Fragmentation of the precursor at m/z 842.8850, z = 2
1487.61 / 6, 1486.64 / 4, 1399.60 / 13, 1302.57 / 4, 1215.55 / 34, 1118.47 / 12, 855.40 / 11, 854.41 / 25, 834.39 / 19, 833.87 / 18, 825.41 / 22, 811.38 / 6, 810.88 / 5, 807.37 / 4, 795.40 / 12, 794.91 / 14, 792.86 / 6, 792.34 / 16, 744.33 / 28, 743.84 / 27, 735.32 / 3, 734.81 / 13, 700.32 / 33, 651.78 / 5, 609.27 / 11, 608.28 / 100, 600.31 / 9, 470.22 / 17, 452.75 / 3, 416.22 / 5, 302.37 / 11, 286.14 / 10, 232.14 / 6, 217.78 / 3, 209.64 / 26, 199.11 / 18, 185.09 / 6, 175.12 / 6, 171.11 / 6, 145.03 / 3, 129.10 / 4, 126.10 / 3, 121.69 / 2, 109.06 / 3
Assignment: TPSPSPPC[+57.0215]SSSPSPSGR
Est. probability: 0.99
Runners-up: nothing close
Modified residues: carbamidomethylation on C8
Theoretical neutral mass: 1683.7522 Da
Mass error: +1.9 ppm
Organism: Homo sapiens
Stretches of unproven order: P7-S11, P12-S13, P14-S15
Fragment matches:
1487.61 / 6 = unknown, 1486.64 / 4 = y15, 1399.60 / 13 = y14, 1302.57 / 4 = y13, 1215.55 / 34 = y12, 1118.47 / 12 = y11, 855.40 / 11 = unknown, 854.41 / 25 = unknown, 834.39 / 19 = unknown, 833.87 / 18 = prec-H2O++, 825.41 / 22 = unknown, 811.38 / 6 = unknown, 810.88 / 5 = unknown, 807.37 / 4 = unknown, 795.40 / 12 = unknown, 794.91 / 14 = unknown, 792.86 / 6 = unknown, 792.34 / 16 = y16++, 744.33 / 28 = unknown, 743.84 / 27 = y15++, 735.32 / 3 = y15-NH3++, 734.81 / 13 = y15-H2O++, 700.32 / 33 = y14++, 651.78 / 5 = y13++, 609.27 / 11 = unknown, 608.28 / 100 = y12++, 600.31 / 9 = y6, 470.22 / 17 = b5, 452.75 / 3 = unknown, 416.22 / 5 = y4, 302.37 / 11 = unknown, 286.14 / 10 = b3, 232.14 / 6 = y2, 217.78 / 3 = unknown, 209.64 / 26 = unknown, 199.11 / 18 = b2, 185.09 / 6 = PS internal, 175.12 / 6 = y1, 171.11 / 6 = a2, 145.03 / 3 = unknown, 129.10 / 4 = unknown, 126.10 / 3 = unknown, 121.69 / 2 = unknown, 109.06 / 3 = unknown

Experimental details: Sampled organism(s): Homo sapiens. Conditions of this sample: material: cultured breast cancer cells. For digestion, trypsin was used. Fragment ions were generated by HCD.